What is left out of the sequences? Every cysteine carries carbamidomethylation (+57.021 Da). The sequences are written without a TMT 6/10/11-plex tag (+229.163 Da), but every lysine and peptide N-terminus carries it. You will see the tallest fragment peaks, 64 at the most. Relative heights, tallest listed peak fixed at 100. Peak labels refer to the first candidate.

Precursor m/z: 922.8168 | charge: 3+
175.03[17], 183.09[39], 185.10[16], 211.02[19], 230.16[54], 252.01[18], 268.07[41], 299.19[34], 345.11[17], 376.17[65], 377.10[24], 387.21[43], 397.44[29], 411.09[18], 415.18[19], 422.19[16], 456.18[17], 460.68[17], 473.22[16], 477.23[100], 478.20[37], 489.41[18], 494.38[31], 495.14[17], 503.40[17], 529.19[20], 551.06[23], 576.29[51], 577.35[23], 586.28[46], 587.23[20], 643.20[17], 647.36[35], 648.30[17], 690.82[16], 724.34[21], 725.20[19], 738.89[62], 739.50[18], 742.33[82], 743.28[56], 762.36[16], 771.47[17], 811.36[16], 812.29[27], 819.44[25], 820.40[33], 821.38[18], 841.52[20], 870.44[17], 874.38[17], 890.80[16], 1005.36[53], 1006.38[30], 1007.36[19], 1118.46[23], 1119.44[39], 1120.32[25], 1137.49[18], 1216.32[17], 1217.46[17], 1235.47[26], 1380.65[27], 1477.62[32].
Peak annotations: b1 345.11, y1 376.17, y1 13C 377.10, y2 477.23, y2 13C 478.20, y8++ 503.40, y3 576.29, y3 13C 577.35, b3 586.28, b3 13C 587.23, y4 647.36, y4 13C 648.30, b5-H3PO4 or b12-H2O++ 742.33, y5 762.36, a5 812.29, y6 819.44, y8 1005.36, y8 13C 1006.38, y9 1118.46
Top candidate: DLQSS(+79.97)PPSLPLGFLGEGDAVTK
Confidence: about even, 55%
Competing matches: DLQS(+79.97)SPPSLPLGFLGEGDAVTK - less likely, 30%; DLQSSPPS(+79.97)LPLGFLGEGDAVTK - less likely, 10%
Protein: Transcription factor SOX-13 (SOX13, Q9UN79)
Location: 331-352

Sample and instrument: Sample from Homo sapiens. Experimental condition: material: liver biopsy; clinical group: chronic hepatitis C virus infection; treatment: before and after direct-acting antiviral therapy mixed in TMT plex. Mass spectrometer: Orbitrap Fusion. Fragment masses are of low resolution, good to about 0.5 m/z.